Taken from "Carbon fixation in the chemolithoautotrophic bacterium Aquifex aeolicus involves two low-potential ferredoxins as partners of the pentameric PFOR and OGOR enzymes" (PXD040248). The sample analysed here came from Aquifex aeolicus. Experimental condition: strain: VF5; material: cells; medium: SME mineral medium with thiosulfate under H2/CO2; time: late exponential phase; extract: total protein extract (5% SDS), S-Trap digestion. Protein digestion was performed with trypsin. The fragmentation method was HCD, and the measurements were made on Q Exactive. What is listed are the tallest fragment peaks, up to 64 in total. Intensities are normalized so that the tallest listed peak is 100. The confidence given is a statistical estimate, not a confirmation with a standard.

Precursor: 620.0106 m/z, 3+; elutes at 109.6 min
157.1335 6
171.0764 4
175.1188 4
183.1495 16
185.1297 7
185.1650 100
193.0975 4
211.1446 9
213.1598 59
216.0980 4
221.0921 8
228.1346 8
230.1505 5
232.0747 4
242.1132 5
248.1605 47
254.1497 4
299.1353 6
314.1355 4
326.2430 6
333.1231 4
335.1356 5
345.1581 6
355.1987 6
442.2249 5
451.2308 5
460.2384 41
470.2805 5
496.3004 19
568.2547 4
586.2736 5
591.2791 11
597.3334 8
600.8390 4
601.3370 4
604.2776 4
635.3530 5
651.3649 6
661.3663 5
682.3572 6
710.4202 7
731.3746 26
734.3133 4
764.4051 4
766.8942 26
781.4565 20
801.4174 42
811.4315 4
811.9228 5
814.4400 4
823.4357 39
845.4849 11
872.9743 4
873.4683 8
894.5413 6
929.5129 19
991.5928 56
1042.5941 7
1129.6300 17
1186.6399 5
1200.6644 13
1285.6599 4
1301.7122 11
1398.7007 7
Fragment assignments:
248.1605  y2
460.2384  y4
591.2791  y5
801.4174  y7
1042.5941  y9
1129.6300  y10
1200.6644  y11
600.8390  y11++
1301.7122  y12
651.3649  y12++
731.3746  y13++
766.8942  y14++
823.4357  y15++
872.9743  y16++
213.1598  b2
326.2430  b3
929.5129  b9
230.1505  y2-H2O
442.2249  y4-H2O
185.1650  a2
157.1335  internal-LA-CO
183.1495  internal-PI-CO
185.1297  internal-LA
211.1446  internal-PI
232.0747  internal-AC(cam)
314.1355  internal-PDT
333.1231  internal-AC(cam)T
345.1581  internal-LAC(cam)
470.2805  internal-KPIM
601.3370  y11++ iso1
873.4683  y16++ iso1
Top candidate: IVLAC(cam)TASIKPIMPDTK
How sure: secure, 99%
Alternative assignments: none
Bonds covered: 13 of 16
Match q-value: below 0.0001
Taxon: Aquifex aeolicus
Measured neutral mass: 1857.010 Da
Apparently also in the isolation window: YGNTSAASIPIALHEAIK [z=3] - b2 221.0921, b3 335.1356, y5 597.3334, y6 710.4202, y7 781.4565, y8 894.5413, y9 991.5928